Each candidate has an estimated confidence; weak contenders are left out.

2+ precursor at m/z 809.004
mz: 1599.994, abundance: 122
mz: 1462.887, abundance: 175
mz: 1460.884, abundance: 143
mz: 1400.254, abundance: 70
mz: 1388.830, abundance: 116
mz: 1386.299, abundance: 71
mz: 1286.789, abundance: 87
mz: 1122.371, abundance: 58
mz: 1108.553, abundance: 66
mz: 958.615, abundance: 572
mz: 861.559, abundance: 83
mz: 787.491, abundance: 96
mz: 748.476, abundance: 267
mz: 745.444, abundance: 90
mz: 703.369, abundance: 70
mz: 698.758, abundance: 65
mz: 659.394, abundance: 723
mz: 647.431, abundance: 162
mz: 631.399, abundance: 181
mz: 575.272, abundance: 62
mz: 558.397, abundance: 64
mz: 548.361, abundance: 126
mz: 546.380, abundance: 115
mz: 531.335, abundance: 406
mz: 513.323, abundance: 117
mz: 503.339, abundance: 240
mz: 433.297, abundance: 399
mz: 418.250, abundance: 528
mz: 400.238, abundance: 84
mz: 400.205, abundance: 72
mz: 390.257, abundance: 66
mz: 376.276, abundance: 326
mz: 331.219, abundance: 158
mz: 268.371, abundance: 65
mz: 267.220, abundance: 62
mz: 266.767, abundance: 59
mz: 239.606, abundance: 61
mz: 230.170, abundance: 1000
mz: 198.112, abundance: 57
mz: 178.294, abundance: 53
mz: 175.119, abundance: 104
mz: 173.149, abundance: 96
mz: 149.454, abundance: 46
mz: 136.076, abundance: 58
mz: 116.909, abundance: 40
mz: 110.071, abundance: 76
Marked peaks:
- 376.276: y1 +K(tmt)
- 433.297: y2 +G
- 546.380: y3 +L
- 647.431: y4 +T
- 748.476: y5 +T
- 861.559: y6 +I
- 958.615: y7 +P
- 1286.789: y10 +SLQ
- 331.219: b1 +(tmt)-T
- 418.250: b2 +S
- 531.335: b3 +L
- 659.394: b4 +Q
- 400.238: b2-H2O
- 513.323: b3-H2O
- 390.257: a2
- 503.339: a3
- 631.399: a4
- 230.170: whole tag
Best match: (tmt)-TSLQPITTLGK(tmt)
Confidence in the match: firm
Competing matches: none close
Backbone bonds with an ion: 10 of 10
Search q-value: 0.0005
Neutral mass: 1615.993 Da
Stretches of unproven order: none

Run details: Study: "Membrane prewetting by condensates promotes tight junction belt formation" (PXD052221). Taxon: Canis lupus familiaris. Sample conditions: strain: MDCK-II. The peptides result from digestion with trypsin. Spectra were acquired on Orbitrap Fusion Lumos.